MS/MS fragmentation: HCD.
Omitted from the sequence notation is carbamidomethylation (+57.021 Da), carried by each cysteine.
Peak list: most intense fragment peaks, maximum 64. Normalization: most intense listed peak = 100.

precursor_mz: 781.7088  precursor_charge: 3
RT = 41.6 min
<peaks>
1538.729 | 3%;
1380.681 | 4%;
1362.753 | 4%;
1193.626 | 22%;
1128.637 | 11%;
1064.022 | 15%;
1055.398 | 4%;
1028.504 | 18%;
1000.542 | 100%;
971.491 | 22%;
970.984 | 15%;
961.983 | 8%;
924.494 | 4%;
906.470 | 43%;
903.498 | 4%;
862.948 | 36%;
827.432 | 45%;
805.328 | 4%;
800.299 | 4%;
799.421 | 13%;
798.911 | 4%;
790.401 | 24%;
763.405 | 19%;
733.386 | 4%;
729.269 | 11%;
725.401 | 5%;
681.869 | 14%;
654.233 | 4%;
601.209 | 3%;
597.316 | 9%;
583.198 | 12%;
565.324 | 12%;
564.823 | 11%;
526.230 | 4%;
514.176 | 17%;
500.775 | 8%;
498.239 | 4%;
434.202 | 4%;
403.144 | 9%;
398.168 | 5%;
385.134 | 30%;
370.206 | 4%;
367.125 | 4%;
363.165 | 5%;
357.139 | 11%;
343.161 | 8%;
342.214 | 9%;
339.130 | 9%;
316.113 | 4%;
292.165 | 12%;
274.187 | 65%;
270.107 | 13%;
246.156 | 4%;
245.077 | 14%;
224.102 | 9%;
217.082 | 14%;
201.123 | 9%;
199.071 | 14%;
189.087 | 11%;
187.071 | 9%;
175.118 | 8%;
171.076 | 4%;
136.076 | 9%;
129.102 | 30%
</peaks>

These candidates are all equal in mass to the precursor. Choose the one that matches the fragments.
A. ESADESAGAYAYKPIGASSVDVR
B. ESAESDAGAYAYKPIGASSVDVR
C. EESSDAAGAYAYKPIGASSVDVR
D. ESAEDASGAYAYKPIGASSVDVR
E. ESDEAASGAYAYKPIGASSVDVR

Candidate A. b and y ions with a match: 20 for A, 18 for B, 15 for C, 18 for D and 17 for E.

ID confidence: firm, 99%
Ions assigned: 1000.542 (y10) | 274.187 (y2) | 827.432 (y16(2+)) | 906.470 (y18(2+)) | 862.948 (y17(2+)) | 385.134 (b4-18) | 790.401 (y8) | 971.491 (y19(2+) M+1) | 763.405 (y14(2+)) | 1028.504 (y20(2+)) | 514.176 (b5-18) | 1064.022 (y21(2+)) | 970.984 (y19(2+)) | 217.082 (b2) | 245.077 (internal DE) | 681.869 (y13(2+)) | 199.071 (b2-18) | 270.107 (b3-18) | 292.165 (internal YK) | 565.324 (y11(2+) M+1) | 729.269 (b8-18) | 1128.637 (y11) | 189.087 (a2) | 564.823 (y11(2+)) | 136.076 (Y immonium) | 187.071 (internal AD) | 403.144 (b4) | 175.118 (y1) | 500.775 (y10(2+)) | 961.983 (y19-18(2+)) | 398.168 (internal YAY) | 363.165 (internal AGAY) | 316.113 (internal ADE) | 800.299 (b9-18) | 1362.753 (y13) | 903.498 (y9) | 733.386 (y7) | 601.209 (b6-18)